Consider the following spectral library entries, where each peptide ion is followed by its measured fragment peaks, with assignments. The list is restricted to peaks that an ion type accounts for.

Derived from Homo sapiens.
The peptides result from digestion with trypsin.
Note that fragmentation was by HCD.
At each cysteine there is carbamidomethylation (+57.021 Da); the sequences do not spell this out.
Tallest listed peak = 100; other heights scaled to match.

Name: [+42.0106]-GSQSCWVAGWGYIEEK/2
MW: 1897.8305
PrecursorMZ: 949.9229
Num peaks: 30
101.072 55 immonium Q
129.102 36 y1-H2O
133.043 23 immonium C(cam)
136.076 25 immonium Y
147.113 42 y1
159.092 37 immonium W
169.061 59 b2-H2O
198.088 33 SQ-H2O internal
216.098 24 SQ internal
243.134 25 IE internal
248.070 26 SC internal
258.144 52 y2-H2O
276.156 58 y2
297.120 52 b3-H2O
315.129 37 b3
319.123 24 CW-CO internal
347.117 23 CW internal
372.169 26 AGWG internal
384.151 45 b4-H2O
387.187 100 y3-H2O
402.162 28 b4
405.198 58 y3
518.283 76 y4
544.183 26 b5-H2O
681.348 30 y5
738.369 96 y6
924.447 31 y7
981.468 75 y8
1052.506 97 y9
1151.576 35 y10
Match probability: 0.99

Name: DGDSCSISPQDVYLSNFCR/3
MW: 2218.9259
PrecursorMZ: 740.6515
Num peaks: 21
101.071 7 immonium Q
120.081 30 immonium F
133.044 7 immonium C(cam)
136.076 90 immonium Y
175.120 29 y1
185.092 7 SP internal
201.124 14 SI internal
226.119 19 PQ internal
288.083 9 b3
335.150 11 y2
341.146 41 PQD internal
428.178 30 SPQD internal
482.221 12 y3
596.261 29 y4
683.294 100 y5
699.828 7 y11 2+
717.247 12 b7-H2O
796.379 58 y6
822.290 17 b8
959.445 65 y7
1173.534 7 y9
Match probability: 0.99